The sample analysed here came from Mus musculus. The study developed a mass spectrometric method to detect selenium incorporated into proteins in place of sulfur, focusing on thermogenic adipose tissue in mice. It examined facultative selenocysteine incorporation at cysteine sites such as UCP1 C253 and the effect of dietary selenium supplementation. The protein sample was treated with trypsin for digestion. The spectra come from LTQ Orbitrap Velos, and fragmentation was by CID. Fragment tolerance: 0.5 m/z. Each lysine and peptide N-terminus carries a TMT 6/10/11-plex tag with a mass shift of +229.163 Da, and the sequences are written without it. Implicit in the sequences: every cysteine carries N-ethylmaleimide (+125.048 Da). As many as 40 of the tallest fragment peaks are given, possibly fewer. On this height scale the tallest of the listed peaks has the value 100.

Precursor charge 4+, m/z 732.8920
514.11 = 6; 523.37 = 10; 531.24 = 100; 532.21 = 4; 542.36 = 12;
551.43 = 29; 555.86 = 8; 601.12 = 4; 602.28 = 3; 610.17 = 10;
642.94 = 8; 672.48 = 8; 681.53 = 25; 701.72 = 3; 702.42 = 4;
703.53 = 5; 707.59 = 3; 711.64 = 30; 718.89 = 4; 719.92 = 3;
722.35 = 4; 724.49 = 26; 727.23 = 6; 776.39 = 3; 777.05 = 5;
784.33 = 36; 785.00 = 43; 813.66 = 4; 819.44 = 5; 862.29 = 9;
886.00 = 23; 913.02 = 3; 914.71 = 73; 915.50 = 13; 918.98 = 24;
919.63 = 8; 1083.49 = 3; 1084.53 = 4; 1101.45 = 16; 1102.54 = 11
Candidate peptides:
1. TGKPEAQGGPWPYPSSQTQQAVR: 0.60
2. something else: 0.40
Precursor neutral mass: 2927.539 Da
Peak identities: {"551.43": "y10++", "642.94": "b9++", "672.48": "y12-H2O++", "681.53": "y12++", "702.42": "y6", "784.33": "b11++", "914.71": "b13++", "1101.45": "y10", "1102.54": "y10 M+1"}